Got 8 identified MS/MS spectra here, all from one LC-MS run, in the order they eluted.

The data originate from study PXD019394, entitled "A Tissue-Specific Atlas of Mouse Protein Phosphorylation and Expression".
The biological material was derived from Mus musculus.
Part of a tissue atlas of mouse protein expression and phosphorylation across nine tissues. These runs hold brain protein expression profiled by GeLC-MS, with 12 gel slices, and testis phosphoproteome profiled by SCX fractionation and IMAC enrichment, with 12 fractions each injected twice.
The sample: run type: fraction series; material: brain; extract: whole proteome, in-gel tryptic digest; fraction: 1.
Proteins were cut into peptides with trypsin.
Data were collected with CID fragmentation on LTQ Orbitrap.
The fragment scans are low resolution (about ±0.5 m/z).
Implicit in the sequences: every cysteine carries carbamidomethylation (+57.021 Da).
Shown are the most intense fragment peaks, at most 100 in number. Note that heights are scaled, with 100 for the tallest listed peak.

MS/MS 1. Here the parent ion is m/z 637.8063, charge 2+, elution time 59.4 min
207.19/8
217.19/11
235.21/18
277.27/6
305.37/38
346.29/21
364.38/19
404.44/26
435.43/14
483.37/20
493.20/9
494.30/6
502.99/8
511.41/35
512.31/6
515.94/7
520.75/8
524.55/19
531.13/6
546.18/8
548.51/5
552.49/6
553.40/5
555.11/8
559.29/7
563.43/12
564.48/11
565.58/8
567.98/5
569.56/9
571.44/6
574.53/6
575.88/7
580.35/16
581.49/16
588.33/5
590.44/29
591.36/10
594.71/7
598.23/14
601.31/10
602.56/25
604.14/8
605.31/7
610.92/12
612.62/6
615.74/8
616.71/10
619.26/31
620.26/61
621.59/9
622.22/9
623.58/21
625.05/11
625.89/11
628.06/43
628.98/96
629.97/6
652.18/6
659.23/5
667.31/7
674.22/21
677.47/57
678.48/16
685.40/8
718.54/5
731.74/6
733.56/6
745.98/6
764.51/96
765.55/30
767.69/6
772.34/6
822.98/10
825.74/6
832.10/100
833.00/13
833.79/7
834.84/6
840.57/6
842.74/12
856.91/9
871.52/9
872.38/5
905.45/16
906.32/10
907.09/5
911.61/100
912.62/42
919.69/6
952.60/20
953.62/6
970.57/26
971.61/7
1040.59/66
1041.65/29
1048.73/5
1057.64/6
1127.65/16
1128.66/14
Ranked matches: {"FSEFSSWVSAK": 0.99}
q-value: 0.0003
Protein match: Nesprin-1 (Syne1, Q6ZWR6)
Annotated peaks: 207.19: a2, 217.19: b2-H2O, 235.21: b2, 305.37: y3, 346.29: b3-H2O, 364.38: b3, 404.44: y4, 483.37: a4, 511.41: b4, 512.31: b4 isotope, 580.35: b5-H2O, 590.44: y5, 591.36: y5 isotope, 598.23: b5, 628.98: precursor-H2O^2, 667.31: b6-H2O, 677.47: y6, 678.48: y6 isotope, 685.40: b6, 764.51: y7, 765.55: y7 isotope, 871.52: b7, 872.38: b7 isotope, 911.61: y8, 912.62: y8 isotope, 952.60: b8-H2O, 953.62: b8-H2O isotope, 970.57: b8, 971.61: b8 isotope, 1040.59: y9, 1041.65: y9 isotope, 1057.64: b9, 1127.65: y10

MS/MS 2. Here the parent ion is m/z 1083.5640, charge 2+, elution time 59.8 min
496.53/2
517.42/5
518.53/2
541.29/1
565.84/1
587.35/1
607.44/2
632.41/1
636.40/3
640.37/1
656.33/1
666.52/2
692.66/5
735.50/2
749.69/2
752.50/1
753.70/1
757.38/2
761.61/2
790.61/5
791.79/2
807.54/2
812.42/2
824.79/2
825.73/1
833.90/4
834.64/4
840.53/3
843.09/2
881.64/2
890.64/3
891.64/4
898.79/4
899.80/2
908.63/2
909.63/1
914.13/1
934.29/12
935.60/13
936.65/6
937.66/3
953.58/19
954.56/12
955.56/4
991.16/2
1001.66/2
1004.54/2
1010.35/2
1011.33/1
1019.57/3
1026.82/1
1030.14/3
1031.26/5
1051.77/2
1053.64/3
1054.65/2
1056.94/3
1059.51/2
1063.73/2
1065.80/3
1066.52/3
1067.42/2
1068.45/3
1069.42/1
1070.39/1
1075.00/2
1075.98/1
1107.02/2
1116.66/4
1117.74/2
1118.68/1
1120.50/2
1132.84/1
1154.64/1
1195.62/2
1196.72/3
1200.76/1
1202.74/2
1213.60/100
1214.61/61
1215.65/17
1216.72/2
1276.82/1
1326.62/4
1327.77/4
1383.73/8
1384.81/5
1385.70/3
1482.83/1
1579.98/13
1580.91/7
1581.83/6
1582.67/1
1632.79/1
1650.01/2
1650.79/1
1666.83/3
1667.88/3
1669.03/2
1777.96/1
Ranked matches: {"WLAESPVGLPPEEEDKLTR": 0.90}
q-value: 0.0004
Protein match: Microtubule-associated protein 1A (Map1a, Q9QYR6)
Annotated peaks: 517.42: y4, 666.52: b6-H2O, 692.66: y12^2, 761.61: y6, 790.61: y14^2, 833.90: y15^2, 840.53: b8, 890.64: y7, 934.29: y17^2, 935.60: b9-H2O, 936.65: b9-H2O isotope, 953.58: b9, 954.56: b9 isotope, 1019.57: y8, 1116.66: y9, 1117.74: y9 isotope, 1196.72: y10-NH3, 1213.60: y10, 1214.61: y10 isotope, 1326.62: y11, 1383.73: y12, 1384.81: y12 isotope, 1579.98: y14, 1580.91: y14 isotope, 1666.83: y15, 1667.88: y15 isotope

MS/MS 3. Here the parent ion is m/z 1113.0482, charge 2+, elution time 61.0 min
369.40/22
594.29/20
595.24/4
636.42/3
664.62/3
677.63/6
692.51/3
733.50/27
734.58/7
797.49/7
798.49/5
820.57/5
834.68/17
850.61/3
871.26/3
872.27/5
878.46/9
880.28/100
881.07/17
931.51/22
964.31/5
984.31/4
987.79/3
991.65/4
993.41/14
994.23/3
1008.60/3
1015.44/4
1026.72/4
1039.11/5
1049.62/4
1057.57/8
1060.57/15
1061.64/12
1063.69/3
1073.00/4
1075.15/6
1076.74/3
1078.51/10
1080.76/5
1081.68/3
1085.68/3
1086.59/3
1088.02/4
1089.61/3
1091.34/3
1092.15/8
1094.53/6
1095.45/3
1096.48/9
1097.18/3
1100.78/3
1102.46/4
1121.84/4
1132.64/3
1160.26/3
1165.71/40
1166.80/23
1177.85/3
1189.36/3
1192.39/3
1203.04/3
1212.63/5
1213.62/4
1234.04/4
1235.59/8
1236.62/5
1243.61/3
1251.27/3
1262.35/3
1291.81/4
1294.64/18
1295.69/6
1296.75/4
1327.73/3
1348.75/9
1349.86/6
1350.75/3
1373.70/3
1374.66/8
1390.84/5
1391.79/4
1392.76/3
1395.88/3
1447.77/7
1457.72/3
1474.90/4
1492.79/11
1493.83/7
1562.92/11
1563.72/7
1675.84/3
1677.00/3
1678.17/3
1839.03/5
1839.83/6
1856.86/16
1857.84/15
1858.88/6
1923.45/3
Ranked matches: {"(-17.03)-QEPEPGPNVEPSFTPPAVPPR": 0.90}
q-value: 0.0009
Protein match: Microtubule-associated protein 1A (Map1a, Q9QYR6)
Annotated peaks: 369.40: y3, 636.42: y6, 733.50: y7, 734.58: y7 isotope, 834.68: y8, 880.28: y17^2, 931.51: b9, 993.41: y19^2, 1060.57: b10, 1061.64: b10 isotope, 1165.71: y11, 1166.80: y11 isotope, 1294.64: y12, 1295.69: y12 isotope, 1373.70: b13-H2O, 1374.66: b13-NH3, 1492.79: b14, 1493.83: b14 isotope, 1839.03: b18-H2O, 1839.83: b18-NH3, 1856.86: b18, 1857.84: b18 isotope

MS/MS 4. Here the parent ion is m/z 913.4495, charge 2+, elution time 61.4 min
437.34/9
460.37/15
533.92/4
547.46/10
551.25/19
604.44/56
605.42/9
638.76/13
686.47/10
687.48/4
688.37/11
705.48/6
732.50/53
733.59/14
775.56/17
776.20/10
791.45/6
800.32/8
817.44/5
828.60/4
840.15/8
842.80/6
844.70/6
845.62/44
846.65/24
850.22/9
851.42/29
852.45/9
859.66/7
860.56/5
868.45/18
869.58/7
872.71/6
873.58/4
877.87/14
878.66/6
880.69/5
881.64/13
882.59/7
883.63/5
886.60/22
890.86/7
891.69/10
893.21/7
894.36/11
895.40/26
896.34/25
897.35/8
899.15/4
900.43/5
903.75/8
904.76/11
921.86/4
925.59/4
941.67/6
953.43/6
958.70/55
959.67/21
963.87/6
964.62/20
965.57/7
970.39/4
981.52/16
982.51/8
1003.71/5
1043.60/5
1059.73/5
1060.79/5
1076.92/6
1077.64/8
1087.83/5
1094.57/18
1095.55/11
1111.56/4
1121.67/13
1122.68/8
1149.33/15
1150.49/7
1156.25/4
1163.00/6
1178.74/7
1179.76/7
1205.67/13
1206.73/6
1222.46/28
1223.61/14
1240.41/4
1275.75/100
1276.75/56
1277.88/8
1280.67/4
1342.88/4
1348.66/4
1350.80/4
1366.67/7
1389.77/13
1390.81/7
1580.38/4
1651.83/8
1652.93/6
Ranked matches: {"FECNPGYLLQGSTAIR": 0.99}
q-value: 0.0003
Protein match: CUB and sushi domain-containing protein 1 (Csmd1, Q923L3)
Annotated peaks: 437.34: b3, 460.37: y4, 547.46: y5, 551.25: b4, 604.44: y6, 605.42: y6 isotope, 686.47: y13-H2O^2, 688.37: b6-NH3, 705.48: b6, 732.50: y7, 733.59: y7 isotope, 775.56: y14^2, 828.60: y8-NH3, 840.15: y15^2, 845.62: y8, 846.65: y8 isotope, 851.42: b7-NH3, 852.45: b7-NH3 isotope, 868.45: b7, 869.58: b7 isotope, 904.76: precursor-H2O^2, 941.67: y9-NH3, 958.70: y9, 959.67: y9 isotope, 981.52: b8, 982.51: b8 isotope, 1077.64: b9-NH3, 1094.57: b9, 1095.55: b9 isotope, 1121.67: y10, 1122.68: y10 isotope, 1178.74: y11, 1205.67: b10-NH3, 1206.73: b10-NH3 isotope, 1275.75: y12, 1276.75: y12 isotope, 1348.66: b12-H2O, 1366.67: b12, 1389.77: y13, 1390.81: y13 isotope, 1651.83: b15, 1652.93: b15 isotope

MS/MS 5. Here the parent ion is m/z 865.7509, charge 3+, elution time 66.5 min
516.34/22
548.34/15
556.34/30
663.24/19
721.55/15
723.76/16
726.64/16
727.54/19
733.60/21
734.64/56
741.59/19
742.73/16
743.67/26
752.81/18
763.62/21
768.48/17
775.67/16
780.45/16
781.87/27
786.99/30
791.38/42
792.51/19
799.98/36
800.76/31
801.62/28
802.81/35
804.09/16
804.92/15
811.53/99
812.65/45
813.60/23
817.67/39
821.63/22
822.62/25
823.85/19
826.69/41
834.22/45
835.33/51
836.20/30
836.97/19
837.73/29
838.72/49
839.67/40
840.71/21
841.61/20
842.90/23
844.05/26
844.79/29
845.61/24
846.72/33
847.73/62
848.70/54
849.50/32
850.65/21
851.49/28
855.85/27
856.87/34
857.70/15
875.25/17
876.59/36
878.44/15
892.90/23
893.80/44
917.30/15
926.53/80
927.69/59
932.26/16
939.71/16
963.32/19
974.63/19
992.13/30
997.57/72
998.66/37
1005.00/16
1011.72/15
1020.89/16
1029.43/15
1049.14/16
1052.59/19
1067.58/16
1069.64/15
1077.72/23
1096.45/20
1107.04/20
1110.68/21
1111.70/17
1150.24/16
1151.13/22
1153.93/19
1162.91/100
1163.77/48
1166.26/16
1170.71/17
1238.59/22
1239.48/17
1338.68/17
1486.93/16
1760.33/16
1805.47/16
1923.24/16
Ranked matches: {"ACM(+15.99)FSSHLTSVTFLADPSAGGGLPR": 0.99}
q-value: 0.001
Protein match: HECT domain E3 ubiquitin protein ligase 4 (Hectd4, E9Q2E4)
Annotated peaks: 556.34: y6, 743.67: b13^2, 799.98: b14^2, 811.53: y9, 812.65: y9 isotope, 826.69: b15-H2O^2, 835.33: b15^2, 892.90: b16^2, 926.53: y10, 927.69: y10 isotope, 992.13: y20^2, 997.57: y11, 998.66: y11 isotope, 1011.72: b19-H2O^2, 1020.89: b19^2, 1049.14: b20^2, 1077.72: b21^2, 1110.68: y12, 1111.70: y12 isotope, 1162.91: b23^2, 1338.68: b12

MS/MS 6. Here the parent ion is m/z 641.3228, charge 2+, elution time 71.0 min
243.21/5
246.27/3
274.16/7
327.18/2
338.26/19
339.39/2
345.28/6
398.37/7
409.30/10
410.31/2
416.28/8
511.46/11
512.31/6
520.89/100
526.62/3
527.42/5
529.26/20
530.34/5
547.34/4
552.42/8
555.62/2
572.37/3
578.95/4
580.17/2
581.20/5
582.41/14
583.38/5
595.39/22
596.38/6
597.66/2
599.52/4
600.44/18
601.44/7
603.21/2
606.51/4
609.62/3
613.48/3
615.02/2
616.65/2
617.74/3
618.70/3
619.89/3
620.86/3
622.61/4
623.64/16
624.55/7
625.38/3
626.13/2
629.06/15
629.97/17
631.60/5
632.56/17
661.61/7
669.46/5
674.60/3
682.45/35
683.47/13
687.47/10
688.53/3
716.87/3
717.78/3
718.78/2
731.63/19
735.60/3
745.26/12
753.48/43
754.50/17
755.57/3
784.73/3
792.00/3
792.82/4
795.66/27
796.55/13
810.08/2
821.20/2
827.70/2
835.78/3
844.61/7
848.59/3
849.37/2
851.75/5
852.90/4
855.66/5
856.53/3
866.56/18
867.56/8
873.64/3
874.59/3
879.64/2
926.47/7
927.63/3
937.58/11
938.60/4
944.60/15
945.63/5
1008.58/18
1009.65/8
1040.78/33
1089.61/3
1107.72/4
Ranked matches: {"SWAALASWAYR": 0.99}
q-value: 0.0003
Protein match: Serine/threonine-protein kinase SMG1 (Smg1, Q8BKX6)
Annotated peaks: 246.27: a2, 274.16: b2, 327.18: b3-H2O, 338.26: y2, 345.28: b3, 409.30: y3, 410.31: y3 isotope, 416.28: b4, 529.26: b5, 530.34: b5 isotope, 582.41: b6-H2O, 583.38: b6-H2O isotope, 595.39: y4, 596.38: y4 isotope, 600.44: b6, 601.44: b6 isotope, 632.56: precursor-H2O^2, 669.46: b7-H2O, 682.45: y5, 683.47: y5 isotope, 687.47: b7, 688.53: b7 isotope, 753.48: y6, 754.50: y6 isotope, 848.59: y7-H2O, 866.56: y7, 867.56: y7 isotope, 926.47: b9-H2O, 927.63: b9-H2O isotope, 937.58: y8, 938.60: y8 isotope, 944.60: b9, 945.63: b9 isotope, 1008.58: y9, 1009.65: y9 isotope, 1089.61: b10-H2O

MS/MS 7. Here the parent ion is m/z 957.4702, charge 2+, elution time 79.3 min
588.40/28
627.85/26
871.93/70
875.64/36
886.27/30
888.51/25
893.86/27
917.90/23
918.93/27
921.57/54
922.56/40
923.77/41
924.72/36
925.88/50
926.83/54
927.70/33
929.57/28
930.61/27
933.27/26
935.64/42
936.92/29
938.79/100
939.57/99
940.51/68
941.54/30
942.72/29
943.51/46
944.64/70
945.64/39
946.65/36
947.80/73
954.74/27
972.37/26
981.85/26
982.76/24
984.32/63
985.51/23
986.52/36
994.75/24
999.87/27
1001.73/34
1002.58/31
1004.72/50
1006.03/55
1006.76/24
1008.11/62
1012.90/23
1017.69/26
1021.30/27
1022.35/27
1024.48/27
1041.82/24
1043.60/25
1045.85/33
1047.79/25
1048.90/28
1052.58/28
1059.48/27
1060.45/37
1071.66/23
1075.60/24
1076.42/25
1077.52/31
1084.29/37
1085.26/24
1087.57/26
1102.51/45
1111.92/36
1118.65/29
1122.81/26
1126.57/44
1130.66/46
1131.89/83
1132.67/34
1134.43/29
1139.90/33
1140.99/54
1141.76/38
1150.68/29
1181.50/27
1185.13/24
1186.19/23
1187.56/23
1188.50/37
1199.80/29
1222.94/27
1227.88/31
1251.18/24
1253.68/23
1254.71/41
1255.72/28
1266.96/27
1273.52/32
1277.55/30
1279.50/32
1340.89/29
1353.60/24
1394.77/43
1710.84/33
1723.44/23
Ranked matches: {"YEVQDFQESMQVLLGK": 0.90}
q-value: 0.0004
Protein match: A-kinase anchor protein 9 (Akap9, Q70FJ1)
Annotated peaks: 875.64: y8, 1004.72: y9, 1126.57: b9, 1132.67: y10, 1279.50: y11, 1394.77: y12, 1710.84: b14

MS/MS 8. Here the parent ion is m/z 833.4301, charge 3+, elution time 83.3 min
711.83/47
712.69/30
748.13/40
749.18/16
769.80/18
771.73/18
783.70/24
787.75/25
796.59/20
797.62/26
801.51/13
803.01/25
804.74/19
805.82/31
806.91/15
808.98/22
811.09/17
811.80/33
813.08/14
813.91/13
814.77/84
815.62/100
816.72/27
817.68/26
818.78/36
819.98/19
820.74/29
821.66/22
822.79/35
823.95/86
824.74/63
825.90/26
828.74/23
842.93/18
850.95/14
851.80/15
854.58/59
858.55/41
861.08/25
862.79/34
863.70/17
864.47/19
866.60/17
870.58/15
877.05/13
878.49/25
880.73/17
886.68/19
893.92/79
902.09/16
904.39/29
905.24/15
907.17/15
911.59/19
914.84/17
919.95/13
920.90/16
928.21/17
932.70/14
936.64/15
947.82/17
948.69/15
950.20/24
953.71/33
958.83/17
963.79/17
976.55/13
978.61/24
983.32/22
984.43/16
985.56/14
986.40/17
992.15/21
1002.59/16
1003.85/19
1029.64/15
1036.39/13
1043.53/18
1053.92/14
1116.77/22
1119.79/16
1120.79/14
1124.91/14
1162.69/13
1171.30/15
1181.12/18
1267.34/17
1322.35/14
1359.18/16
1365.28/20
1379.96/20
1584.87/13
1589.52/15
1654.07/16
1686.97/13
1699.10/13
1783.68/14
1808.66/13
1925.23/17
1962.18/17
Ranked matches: {"LFAPVALASGPDGSVYVGDFNFVR": 0.90}
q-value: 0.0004
Protein match: Teneurin-1 (Tenm1, Q9WTS4)
Annotated peaks: 783.70: b8, 797.62: y6, 851.80: b18^2, 854.58: y7, 858.55: y16^2, 870.58: b9, 893.92: y17^2, 936.64: y8-NH3, 953.71: y8, 986.40: y19^2, 1116.77: y9, 1119.79: y22^2, 1162.69: b23^2